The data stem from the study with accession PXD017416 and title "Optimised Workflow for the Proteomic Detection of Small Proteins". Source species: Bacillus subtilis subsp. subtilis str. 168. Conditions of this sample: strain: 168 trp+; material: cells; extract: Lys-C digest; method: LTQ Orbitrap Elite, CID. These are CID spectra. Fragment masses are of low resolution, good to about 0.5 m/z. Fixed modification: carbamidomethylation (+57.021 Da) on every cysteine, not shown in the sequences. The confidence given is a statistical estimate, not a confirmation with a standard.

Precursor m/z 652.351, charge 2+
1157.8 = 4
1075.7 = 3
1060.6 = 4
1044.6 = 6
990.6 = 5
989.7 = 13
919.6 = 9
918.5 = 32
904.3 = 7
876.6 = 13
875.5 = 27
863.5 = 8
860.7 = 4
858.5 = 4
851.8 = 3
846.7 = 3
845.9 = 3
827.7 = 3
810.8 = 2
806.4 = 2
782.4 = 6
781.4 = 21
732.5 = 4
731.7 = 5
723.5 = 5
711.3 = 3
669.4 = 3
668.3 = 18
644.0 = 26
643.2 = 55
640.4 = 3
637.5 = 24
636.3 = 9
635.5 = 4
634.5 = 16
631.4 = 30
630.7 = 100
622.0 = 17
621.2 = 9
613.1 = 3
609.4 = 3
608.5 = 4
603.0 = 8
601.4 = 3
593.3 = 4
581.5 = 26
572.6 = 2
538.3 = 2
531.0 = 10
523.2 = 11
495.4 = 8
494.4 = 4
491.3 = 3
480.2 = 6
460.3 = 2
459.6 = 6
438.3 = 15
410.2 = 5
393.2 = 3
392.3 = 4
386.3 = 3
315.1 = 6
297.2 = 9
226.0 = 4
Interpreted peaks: 480.2 (y4); 668.3 (y6 +ST); 781.4 (y7 +I); 918.5 (y8 +H); 989.7 (y9 +A); 1060.6 (y10 +A); 531.0 (y10^2); 315.1 (b3 +[Carbamyl]-VTA); 386.3 (b4 +A); 523.2 (b5 +H); 636.3 (b6 +I); 1044.6 (b10); 297.2 (b3-H2O); 806.4 (b8-H2O); 581.5 (y5 or y11^2); 643.2 (prec-H2O^2); 669.4 (y6+i); 782.4 (y7+i); 919.6 (y8+i); 990.6 (y9+i)
Call: [Carbamyl]-VTAAHISTYGIK
Confidence in the match: 0.60
Observed mass: 1302.687 Da